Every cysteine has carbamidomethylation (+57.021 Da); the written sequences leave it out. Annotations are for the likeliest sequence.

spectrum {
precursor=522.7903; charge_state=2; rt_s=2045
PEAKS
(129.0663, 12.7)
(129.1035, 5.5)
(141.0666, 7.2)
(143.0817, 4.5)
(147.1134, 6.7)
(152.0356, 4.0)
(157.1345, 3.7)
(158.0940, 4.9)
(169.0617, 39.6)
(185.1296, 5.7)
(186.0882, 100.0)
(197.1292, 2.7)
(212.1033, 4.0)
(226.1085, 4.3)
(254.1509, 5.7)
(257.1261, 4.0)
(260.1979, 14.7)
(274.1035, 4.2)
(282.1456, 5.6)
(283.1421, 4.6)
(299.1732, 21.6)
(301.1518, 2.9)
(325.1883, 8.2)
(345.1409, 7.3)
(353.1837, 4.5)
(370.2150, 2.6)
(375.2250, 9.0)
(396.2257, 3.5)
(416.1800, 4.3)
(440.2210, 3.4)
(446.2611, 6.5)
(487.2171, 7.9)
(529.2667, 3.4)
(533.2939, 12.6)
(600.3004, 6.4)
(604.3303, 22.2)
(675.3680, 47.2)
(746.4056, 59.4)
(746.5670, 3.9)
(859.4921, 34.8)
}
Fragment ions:
- y_1, 147.11
- y_2, 260.20
- y_3, 375.23
- y_4, 446.26
- y_5, 533.29
- y_6, 604.33
- y_7, 675.37
- y_8, 746.41
- y_9, 859.49
- b_2, 186.09
- b_3, 299.17
- b_4, 370.22
- y_1-H2O, 129.10
- b_2-NH3, 169.06
- b_3-NH3, 282.15
- b_4-NH3, 353.18
- a_2, 158.09
- internal-AA, 143.08
- internal-LA-CO, 157.13
- internal-LA, 185.13
- internal-SAD, 274.10
- internal-AAAS, 301.15
- internal-ASAD, 345.14
Top hit: GQLAAASADLK, 99%
Elemental formula: C44H77N13O16 | Precursor error: +4.7 ppm | Bond coverage: 9 of 10

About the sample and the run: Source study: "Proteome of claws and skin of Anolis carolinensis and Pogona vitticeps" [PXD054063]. Organisms in this study: Anolis carolinensis and Pogona vitticeps. Recorded for this sample: material: back skin. The enzyme used for digestion was trypsin. The measurements used Orbitrap Exploris 480 as the mass spectrometer and HCD for fragmentation.